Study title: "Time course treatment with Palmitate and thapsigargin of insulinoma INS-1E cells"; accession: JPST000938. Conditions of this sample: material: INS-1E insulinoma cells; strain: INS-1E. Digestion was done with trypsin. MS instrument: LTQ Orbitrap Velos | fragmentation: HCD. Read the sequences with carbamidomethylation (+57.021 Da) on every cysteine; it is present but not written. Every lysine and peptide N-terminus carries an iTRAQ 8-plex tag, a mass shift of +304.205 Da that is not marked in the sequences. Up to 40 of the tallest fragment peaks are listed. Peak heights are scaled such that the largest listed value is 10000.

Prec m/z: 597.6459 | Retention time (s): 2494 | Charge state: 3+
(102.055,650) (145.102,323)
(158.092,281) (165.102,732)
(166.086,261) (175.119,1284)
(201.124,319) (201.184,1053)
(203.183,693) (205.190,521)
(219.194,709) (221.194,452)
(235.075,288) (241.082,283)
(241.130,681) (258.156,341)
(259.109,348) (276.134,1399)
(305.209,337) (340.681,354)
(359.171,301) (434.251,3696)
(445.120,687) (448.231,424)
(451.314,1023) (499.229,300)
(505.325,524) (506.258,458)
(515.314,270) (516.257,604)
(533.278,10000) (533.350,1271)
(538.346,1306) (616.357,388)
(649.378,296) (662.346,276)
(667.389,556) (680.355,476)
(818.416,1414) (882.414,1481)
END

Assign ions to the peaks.
imm E at 102.055 | tag ion at 305.209 | b1 at 434.251 | y1 at 451.314 | a2 at 505.325 | b2-18 at 515.314 | y2 at 538.346 | b3-64 at 616.357 | y3-18 at 649.378 | b3-18 at 662.346 | y3 at 667.389 | b3 at 680.355 | b5-64 at 818.416 | b5 at 882.414

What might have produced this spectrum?
#1 EVM[Oxidation]SDLEESK, 0.99